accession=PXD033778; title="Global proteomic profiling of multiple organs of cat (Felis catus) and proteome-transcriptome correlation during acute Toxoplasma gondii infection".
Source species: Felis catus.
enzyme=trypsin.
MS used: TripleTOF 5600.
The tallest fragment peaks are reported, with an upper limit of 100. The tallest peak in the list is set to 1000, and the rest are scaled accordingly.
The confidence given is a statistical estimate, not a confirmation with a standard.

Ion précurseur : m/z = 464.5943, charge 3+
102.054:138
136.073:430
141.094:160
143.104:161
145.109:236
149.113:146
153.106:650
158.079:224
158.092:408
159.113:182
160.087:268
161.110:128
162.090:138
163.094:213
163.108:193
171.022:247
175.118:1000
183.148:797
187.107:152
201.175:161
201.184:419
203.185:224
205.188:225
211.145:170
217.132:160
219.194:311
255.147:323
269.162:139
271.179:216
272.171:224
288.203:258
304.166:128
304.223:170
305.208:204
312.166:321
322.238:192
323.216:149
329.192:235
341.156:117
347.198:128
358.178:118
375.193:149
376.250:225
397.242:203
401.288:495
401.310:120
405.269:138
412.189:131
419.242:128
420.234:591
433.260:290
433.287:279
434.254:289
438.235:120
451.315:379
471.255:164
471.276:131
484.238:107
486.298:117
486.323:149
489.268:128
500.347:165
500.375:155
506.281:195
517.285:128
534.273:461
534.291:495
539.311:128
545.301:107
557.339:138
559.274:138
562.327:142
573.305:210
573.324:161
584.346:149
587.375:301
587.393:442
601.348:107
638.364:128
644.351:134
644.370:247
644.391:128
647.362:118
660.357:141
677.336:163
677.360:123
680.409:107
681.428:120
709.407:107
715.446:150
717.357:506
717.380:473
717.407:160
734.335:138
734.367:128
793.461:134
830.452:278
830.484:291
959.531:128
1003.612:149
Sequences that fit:
  [+304.2054]-DNLTSATLPR, probability 0.99
Mods: an iTRAQ 8-plex tag on the N-terminus
Formula: C52[13C]7H102N17[15N]O20
Calculated monoisotopic mass: 1390.7723 Da
Precursor error: -8.1 ppm
Cleavages seen: 7 of 9
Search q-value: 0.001
Observed mass: 1390.761 Da
Order not fixed by the main ion series: N2-L3, T7-L8
Ion assignments: 175.118: y1+, 272.171: y2+, 486.298: y4+, 557.339: y5+, 644.370: y6+, 420.234: b1+, 647.362: b3+, 158.092: y1-NH3+, 255.147: y2-NH3+, 506.281: a2+